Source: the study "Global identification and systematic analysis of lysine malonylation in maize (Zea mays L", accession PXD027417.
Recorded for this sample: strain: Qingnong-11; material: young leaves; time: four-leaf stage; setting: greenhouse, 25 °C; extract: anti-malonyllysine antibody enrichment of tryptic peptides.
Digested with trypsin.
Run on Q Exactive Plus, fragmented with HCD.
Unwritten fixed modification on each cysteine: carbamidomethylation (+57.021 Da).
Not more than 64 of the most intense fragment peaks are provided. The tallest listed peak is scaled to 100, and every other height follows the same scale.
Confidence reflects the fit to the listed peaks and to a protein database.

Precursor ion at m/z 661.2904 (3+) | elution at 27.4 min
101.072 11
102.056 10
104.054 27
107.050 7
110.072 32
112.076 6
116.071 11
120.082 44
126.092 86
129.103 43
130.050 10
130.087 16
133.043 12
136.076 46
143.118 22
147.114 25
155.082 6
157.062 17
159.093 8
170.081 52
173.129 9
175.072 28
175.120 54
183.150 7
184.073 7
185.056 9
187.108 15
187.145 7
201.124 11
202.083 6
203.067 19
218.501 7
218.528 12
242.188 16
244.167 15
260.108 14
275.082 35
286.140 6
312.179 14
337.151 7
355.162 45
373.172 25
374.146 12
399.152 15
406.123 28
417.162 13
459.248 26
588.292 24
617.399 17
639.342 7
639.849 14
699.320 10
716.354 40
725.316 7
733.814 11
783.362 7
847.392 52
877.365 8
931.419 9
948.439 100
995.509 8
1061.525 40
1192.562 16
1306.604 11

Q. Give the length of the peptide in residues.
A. Residues: 15.

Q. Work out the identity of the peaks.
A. {"y_7": 948.439, "y_1": 175.120, "y_6": 847.392, "F immonium": 120.082, "y_5": 716.354, "y_8": 1061.525, "CN internal": 275.082, "H immonium": 110.072, "a_2": 175.072, "CNM internal": 406.123, "M immonium": 104.054, "y_3": 459.248, "y_4": 588.292, "b_2": 203.067, "y_9": 1192.562, "b_3-18": 399.152, "y_2": 312.179, "VC internal": 260.108, "b_3": 417.162, "VCN internal": 374.146, "C(cam) immonium": 133.043, "Q immonium": 101.072, "y_10": 1306.604, "E immonium": 102.056, "y_5-17": 699.320, "y_7-17": 931.419, "b_2-18": 185.056, "y_11-17^2": 725.316, "y_12^2": 783.362}

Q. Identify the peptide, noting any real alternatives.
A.
- DSK[Malonyl]VCNMLTMQEFHR (confident)

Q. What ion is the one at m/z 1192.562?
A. The identity of the m/z 1192.562 peak is y_9: the last 9 residues (MLTMQEFHR), charge 1+.

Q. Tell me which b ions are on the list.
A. b2 and b3.

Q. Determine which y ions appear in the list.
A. y1, y2, y3, y4, y5, y6, y7, y8, y9, y10 and y12.

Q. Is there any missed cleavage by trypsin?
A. No missed sites.